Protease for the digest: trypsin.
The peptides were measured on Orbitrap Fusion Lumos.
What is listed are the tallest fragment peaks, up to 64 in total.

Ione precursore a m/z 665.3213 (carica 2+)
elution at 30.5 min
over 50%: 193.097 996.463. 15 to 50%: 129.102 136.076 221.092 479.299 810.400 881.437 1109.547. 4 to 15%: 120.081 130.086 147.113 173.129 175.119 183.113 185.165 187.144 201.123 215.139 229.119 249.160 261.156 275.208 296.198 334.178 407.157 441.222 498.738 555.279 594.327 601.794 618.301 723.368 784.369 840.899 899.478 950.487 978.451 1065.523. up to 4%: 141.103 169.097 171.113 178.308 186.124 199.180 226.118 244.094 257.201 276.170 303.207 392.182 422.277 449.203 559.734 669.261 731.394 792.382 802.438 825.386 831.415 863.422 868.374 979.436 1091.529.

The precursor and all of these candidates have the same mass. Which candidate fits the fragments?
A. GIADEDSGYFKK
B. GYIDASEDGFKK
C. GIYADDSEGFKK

(B)
Matched b and y ions by option: 4 for A, 16 for B and 9 for C.

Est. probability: 99%
Explained peaks: 147.113 [y(1)], 275.208 [y(2)], 422.277 [y(3)], 479.299 [y(4)], 594.327 [y(5)], 723.368 [y(6)], 810.400 [y(7)], 881.437 [y(8)], 441.222 [y(8)^2], 996.463 [y(9)], 498.738 [y(9)^2], 1109.547 [y(10)], 555.279 [y(10)^2], 221.092 [b(2)], 334.178 [b(3)], 449.203 [b(4)], 129.102 [y(1)-H2O], 130.086 [y(1)-NH3], 792.382 [y(7)-H2O], 863.422 [y(8)-H2O], 978.451 [y(9)-H2O], 979.436 [y(9)-NH3], 1091.529 [y(10)-H2O], 193.097 [a(2)], 201.123 [internal ID-CO], 229.119 [internal ID], 276.170 [internal FK], 392.182 [internal YID], 120.081 [imm F], 136.076 [imm Y]